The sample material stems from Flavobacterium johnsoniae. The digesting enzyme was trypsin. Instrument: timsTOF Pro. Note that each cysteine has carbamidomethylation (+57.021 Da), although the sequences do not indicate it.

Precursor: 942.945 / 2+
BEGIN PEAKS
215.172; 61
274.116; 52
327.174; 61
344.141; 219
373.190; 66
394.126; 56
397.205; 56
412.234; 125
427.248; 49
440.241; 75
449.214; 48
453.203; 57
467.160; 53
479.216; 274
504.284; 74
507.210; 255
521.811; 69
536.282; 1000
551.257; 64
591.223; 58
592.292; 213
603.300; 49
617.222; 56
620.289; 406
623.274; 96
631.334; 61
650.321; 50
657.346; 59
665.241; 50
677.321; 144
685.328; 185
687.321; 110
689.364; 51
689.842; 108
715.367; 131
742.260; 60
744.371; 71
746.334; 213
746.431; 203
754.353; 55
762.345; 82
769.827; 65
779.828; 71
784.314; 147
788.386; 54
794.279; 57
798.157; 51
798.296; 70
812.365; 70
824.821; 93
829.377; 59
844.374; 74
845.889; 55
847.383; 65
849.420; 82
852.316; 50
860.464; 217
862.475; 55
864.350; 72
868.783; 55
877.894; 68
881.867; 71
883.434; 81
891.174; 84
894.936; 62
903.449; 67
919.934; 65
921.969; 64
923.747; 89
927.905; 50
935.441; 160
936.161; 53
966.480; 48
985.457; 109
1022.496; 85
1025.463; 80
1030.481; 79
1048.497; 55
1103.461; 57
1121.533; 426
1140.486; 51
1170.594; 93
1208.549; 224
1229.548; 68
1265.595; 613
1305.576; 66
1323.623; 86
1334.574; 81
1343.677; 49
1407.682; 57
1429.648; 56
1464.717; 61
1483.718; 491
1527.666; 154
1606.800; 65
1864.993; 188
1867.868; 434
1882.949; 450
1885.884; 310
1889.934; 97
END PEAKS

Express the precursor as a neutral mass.
From (m/z − 1.00728) × 2 we get 1883.875 Da.

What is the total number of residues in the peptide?
16 amino acid residues.

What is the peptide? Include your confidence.
LDDYIGSTCNPLPYTR
Probability correct: 99%

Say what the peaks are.
  536.282 y4
  746.431 y6
  860.464 y7
  1121.533 y9
  1208.549 y10
  1265.595 y11
  689.842 y12^2+
  344.141 b3
  507.210 b4
  620.289 b5
  677.321 b6
  877.894 y15-17^2+
  746.334 b7-18
  847.383 b8-18
  1429.648 b13-17
  479.216 a4
  394.126 internal DDY

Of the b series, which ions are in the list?
b3, b4, b5 and b6.